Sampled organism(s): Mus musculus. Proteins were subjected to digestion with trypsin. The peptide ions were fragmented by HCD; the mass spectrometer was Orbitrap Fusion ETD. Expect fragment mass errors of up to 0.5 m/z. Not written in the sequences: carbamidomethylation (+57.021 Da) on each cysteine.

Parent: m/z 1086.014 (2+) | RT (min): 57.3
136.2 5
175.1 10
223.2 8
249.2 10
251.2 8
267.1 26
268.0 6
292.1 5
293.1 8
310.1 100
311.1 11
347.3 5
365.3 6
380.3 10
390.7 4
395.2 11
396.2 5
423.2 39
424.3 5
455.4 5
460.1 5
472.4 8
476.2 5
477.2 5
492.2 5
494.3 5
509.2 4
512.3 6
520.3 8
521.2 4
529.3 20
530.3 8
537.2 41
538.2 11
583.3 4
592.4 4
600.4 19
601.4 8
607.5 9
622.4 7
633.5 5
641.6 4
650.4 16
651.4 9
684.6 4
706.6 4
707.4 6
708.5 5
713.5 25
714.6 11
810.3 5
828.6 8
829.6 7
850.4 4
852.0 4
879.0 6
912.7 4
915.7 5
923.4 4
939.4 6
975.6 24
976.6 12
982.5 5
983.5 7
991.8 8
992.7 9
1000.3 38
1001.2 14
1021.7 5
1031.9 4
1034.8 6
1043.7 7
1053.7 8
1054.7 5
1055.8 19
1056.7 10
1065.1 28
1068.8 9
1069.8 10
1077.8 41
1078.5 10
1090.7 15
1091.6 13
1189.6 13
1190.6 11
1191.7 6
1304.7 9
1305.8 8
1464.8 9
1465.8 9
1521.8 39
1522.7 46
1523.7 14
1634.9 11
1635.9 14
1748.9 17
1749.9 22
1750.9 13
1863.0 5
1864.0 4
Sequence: [Carbamyl]-EHINLGCDVDFDIAGPSIR - 90%
Modifications: carbamylation on the N-terminus; Elemental formula: C92H143N27O32S; Bonds covered: 16 of 18; Protein: Non-selective voltage-gated ion channel VDAC1 (Vdac1, Q60932); Protein positions: 134-152; Taxon: Mus musculus; Neutral mass: 2170.013 Da; Residues whose order the peaks leave open: P16-I18
Fragment matches: 175.1 y1 | 292.1 b2-18 | 293.1 b2-17 | 310.1 b2 | 395.2 a3 | 423.2 b3 | 424.3 b3+i | 455.4 y4-17 | 472.4 y4 | 509.2 a4 | 512.3 y5-17 | 520.3 b4-17 | 529.3 y5 | 530.3 y5+i | 537.2 b4 | 538.2 b4+i | 583.3 y6-17 | 600.4 y6 | 601.4 y6+i | 622.4 a5 | 650.4 b5 | 707.4 b6 | 713.5 y7 | 714.6 y7+i | 828.6 y8 | 850.4 b7-17 | 975.6 y9 | 976.6 y9+i | 982.5 b8 | 1000.3 y18^2 | 1090.7 y10 | 1091.6 y10+i | 1189.6 y11 | 1190.6 y11+i | 1304.7 y12 | 1305.8 y12+i | 1464.8 y13 | 1465.8 y13+i | 1521.8 y14 | 1522.7 y14+i | 1634.9 y15 | 1748.9 y16 | 1749.9 y16+i